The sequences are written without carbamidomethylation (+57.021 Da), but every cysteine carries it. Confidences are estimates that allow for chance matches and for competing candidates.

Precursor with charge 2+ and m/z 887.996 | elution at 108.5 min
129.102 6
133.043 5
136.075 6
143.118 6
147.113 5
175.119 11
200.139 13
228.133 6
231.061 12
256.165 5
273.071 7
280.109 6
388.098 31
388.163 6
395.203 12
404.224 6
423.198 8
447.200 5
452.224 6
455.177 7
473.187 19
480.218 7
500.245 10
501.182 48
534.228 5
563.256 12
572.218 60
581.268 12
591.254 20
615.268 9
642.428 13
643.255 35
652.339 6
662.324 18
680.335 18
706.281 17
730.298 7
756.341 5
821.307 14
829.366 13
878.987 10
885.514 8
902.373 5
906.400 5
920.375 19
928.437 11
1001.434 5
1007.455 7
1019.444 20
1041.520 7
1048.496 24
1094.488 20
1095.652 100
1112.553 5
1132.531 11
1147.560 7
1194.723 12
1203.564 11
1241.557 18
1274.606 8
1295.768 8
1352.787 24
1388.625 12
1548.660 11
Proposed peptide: LDGHGTVPLGADQILLR
How sure: strong
Modifications: none
Theoretical neutral mass: 1773.9737 Da
Share of listed intensity explained: 32%
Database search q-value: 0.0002
From protein: Phospholipid-transporting ATPase IA (Atp8a1, P70704)
Protein positions: 237-253
Species: Mus musculus
Measured neutral mass: 1773.977 Da
Interpreted peaks:
175.119 y(1)
642.428 y(5)
885.514 y(8)
1095.652 y(10)
1194.723 y(11)
1295.768 y(12)
1352.787 y(13)
423.198 b(4)
480.218 b(5)
581.268 b(6)
680.335 b(7)
563.256 b(6)-H2O
662.324 b(7)-H2O
395.203 a(4)
452.224 a(5)
652.339 a(7)
878.987 prec-H2O^2

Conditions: In terms of species, the sample is from Mus musculus. The protease used was trypsin. Instrument: Q Exactive Plus, HCD.